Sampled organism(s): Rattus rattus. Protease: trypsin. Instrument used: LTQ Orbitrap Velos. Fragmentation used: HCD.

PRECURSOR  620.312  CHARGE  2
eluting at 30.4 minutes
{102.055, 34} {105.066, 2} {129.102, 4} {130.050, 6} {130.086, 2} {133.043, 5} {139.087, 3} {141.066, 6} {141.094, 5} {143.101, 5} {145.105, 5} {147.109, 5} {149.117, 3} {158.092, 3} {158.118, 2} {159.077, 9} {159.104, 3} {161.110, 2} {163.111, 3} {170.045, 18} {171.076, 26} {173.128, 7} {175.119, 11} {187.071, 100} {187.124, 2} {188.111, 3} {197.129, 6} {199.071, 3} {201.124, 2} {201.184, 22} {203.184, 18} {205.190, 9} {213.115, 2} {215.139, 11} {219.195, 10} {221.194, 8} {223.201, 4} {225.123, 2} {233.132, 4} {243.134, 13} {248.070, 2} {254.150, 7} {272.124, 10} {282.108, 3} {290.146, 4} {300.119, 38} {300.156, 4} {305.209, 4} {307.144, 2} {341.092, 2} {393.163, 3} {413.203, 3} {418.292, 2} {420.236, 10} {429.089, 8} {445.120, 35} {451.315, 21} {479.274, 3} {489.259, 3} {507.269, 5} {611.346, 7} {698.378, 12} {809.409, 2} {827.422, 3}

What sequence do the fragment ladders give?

Precursor (2+) at m/z 620.312: neutral mass 1238.609 Da.

y-ion series, C-terminus onward, starting at 19.018 (water plus a proton):
y1 451.315: +432.297 = K(+304.21)
y2 611.346: +160.031 = C(+57.02)
y3 698.378: +87.032 = S
y4 827.422: +129.044 = E
From the last y ion to the intact peptide (MH+): 412.19 = a gap that this step does not resolve

b ions read from the N-terminal end; the starting point is a proton (1.007):
b? 171.076: +170.069 = a gap that this step does not resolve
b? 300.119: +129.043 = E
b? 413.203: +113.084 = L/I

The steps fix (170.069 Da)ELESC(+57.02)K(+304.21), where a mass stands for residues that they leave open. L is written for L/I.

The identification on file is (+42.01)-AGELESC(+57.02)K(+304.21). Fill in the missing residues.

170.069 Da is (+42.01)-AG, whose residues add up to 170.069.
Its calculated mass is 1238.612 Da, and the precursor gives 1238.609.

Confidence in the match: 0.99
Ion assignments: 300.119 [b3], 102.055 [imm E], 171.076 [b2], 451.315 [y1], 698.378 [y3], 272.124 [a3], 611.346 [y2], 133.043 [imm C(cam)], 305.209 [intact tag], 300.156 [internal-GEL], 827.422 [y4], 413.203 [b4], 282.108 [b3-H2O], 809.409 [y4-H2O]